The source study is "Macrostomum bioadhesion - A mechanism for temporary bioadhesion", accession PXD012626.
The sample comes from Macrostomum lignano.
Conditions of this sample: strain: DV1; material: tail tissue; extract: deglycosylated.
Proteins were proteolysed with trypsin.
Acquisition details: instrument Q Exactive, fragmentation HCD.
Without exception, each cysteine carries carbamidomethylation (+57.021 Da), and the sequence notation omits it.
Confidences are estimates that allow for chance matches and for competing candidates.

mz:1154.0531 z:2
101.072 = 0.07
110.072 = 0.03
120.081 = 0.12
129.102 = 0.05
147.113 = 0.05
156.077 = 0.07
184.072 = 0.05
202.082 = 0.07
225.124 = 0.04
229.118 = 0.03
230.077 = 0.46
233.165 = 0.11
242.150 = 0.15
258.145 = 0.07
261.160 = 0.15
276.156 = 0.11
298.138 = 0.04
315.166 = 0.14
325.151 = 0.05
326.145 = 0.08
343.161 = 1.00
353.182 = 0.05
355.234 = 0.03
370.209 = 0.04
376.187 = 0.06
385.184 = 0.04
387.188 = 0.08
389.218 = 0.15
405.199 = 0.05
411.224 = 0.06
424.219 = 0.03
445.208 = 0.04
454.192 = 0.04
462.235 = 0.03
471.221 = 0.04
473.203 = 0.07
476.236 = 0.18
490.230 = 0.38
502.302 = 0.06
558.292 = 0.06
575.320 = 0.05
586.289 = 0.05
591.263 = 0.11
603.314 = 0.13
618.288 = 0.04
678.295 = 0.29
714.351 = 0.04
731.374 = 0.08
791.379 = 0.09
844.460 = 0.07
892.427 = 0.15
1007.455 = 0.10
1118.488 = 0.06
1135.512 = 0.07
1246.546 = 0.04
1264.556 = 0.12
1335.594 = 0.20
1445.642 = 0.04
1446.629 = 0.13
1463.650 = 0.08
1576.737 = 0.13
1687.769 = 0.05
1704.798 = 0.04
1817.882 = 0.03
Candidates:
1. NDIFLQLQAEQDTLSDAEEK: 99%
Chemical formula: C98H155N25O39
Calculated mass: 2306.0914 Da
Mass error: +0.1 ppm
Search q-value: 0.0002
Measured neutral mass: 2306.092 Da
Stretches of unproven order: N1-D2
Interpreted peaks:
immonium Q	101.072
immonium F	120.081
y1-H2O	129.102
y1	147.113
a2	202.082
internal DI	229.118
b2	230.077
internal IF-CO	233.165
internal LQ	242.150
y2-H2O	258.145
internal IF	261.160
y2	276.156
a3	315.166
b3-H2O	325.151
b3	343.161
internal LQL	355.234
internal QLQ	370.209
internal DIF	376.187
y3-H2O	387.188
internal FLQ	389.218
y3	405.199
a4	462.235
b4-NH3	473.203
y4	476.236
b4	490.230
internal IFLQ	502.302
a5	575.320
b5-NH3	586.289
y5	591.263
b5	603.314
y6	678.295
b6-NH3	714.351
b6	731.374
y7	791.379
b7	844.460
y8	892.427
y9	1007.455
y10-NH3	1118.488
y10	1135.512
y11-H2O	1246.546
y11	1264.556
y12	1335.594
y13-H2O	1445.642
y13-NH3	1446.629
y13	1463.650
y14	1576.737
y15-NH3	1687.769
y15	1704.798
y16	1817.882